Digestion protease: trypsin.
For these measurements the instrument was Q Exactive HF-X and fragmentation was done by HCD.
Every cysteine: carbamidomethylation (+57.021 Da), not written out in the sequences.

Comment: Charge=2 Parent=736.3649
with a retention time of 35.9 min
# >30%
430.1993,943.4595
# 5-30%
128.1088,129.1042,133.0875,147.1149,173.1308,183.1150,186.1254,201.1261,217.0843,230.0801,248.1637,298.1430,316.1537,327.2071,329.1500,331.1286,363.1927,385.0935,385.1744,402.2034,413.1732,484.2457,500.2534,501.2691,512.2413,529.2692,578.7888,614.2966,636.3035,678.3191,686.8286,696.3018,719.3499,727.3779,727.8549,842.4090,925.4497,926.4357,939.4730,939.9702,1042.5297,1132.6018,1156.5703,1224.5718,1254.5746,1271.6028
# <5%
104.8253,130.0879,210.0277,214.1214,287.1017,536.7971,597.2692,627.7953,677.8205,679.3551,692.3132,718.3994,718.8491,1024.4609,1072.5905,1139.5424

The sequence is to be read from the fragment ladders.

The precursor is at m/z 736.3649, its charge is 2+, and its neutral mass is 1470.715 Da.

The y-ion series, read from the C-terminus, with a start of 19.018 (water plus a proton):
y1 147.1149: +128.0971 = K
y2 248.1637: +101.0488 = T
y3 363.1927: +115.0290 = D
y4 500.2534: +137.0607 = H
y5 614.2966: +114.0432 = N
y6 727.3779: +113.0813 = L/I
y7 842.4090: +115.0311 = D
y8 943.4595: +101.0505 = T
y9 1042.5297: +99.0702 = V
y10 1156.5703: +114.0406 = N
y11 1271.6028: +115.0325 = D
From the final y ion to the whole peptide (MH+): 200.12 = possibly L/I + S, or T + V (order not shown)

From a start of one proton (1.007), the b ions read from the N-terminal end:
b2 201.1261: +200.1188 = possibly L/I + S, or T + V (order not shown)
b3 316.1537: +115.0276 = D
b4 430.1993: +114.0456 = N
b5 529.2692: +99.0699 = V
b(n) 1224.5718: +695.3026 = a stretch of undetermined residues
Beyond the last b ion, up to the whole peptide (MH+, less water): 229.14 = possibly K + T (order not shown)

Partial sequence: {200.1188}DNVTDLNHDTK. L is written for L/I.

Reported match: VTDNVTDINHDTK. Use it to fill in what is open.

200.1188 Da is VT, whose residues add up to 200.116.
Its calculated mass is 1470.695 Da, and the precursor gives 1470.715.

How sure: very strong
Labelled peaks: 129.1042 is y1-H2O | 130.0879 is y1-NH3 | 147.1149 is y1 | 173.1308 is a2 | 183.1150 is b2-H2O | 186.1254 is internal NV-CO | 201.1261 is b2 | 214.1214 is internal NV | 217.0843 is internal TD | 230.0801 is internal DN | 248.1637 is y2 | 298.1430 is b3-H2O | 316.1537 is b3 | 329.1500 is internal DNV | 331.1286 is internal TDN | 363.1927 is y3 | 402.2034 is a4 | 413.1732 is b4-NH3 | 430.1993 is b4 | 500.2534 is y4 | 512.2413 is b5-NH3 | 529.2692 is b5 | 578.7888 is y10++ | 597.2692 is y5-NH3 | 614.2966 is y5 | 627.7953 is y11-NH3++ | 636.3035 is y11++ | 677.8205 is y12-H2O++ | 678.3191 is y12-NH3++ | 686.8286 is y12++ | 727.3779 is y6 | 727.8549 is precursor-NH3++ | 842.4090 is y7 | 925.4497 is y8-H2O | 926.4357 is y8-NH3 | 943.4595 is y8 | 1042.5297 is y9 | 1139.5424 is y10-NH3 | 1156.5703 is y10 | 1224.5718 is b11 | 1254.5746 is y11-NH3 | 1271.6028 is y11